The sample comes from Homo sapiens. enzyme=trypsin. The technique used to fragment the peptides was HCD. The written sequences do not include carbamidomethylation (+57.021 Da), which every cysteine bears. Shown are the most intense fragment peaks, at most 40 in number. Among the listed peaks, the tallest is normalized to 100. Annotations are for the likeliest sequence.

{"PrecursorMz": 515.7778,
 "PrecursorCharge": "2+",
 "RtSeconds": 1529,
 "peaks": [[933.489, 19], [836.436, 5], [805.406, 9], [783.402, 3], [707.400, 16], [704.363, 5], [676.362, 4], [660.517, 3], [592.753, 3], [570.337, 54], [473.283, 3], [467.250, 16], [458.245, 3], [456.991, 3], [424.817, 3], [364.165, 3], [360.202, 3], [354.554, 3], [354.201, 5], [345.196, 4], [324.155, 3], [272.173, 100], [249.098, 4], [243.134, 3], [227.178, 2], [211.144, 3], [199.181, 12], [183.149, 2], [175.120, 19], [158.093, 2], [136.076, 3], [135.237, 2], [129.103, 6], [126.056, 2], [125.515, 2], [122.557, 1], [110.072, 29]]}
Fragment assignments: 110.072 is immonium H | 158.093 is y1-NH3 | 175.120 is y1 | 183.149 is PL-CO internal | 211.144 is PL internal | 324.155 is b3 | 354.201 is y6²⁺ | 360.202 is y3 | 364.165 is PEH internal | 458.245 is y8-H2O²⁺ | 467.250 is y8²⁺ | 473.283 is y4 | 570.337 is y5 | 707.400 is y6 | 836.436 is y7 | 933.489 is y8
Best hit: PPEHPLGQR
Match probability: 99%
Modified residues: none
Theoretical neutral mass: 1029.5356 Da
Intensity explained: 51%
Cleavages seen: 7 of 8
From protein: Disintegrin and metalloproteinase domain-containing protein 15 (ADAM15, Q13444)
Position in protein: 192-200
Species: Homo sapiens
Measured neutral mass: 1029.541 Da
Residues whose order the peaks leave open: G7-Q8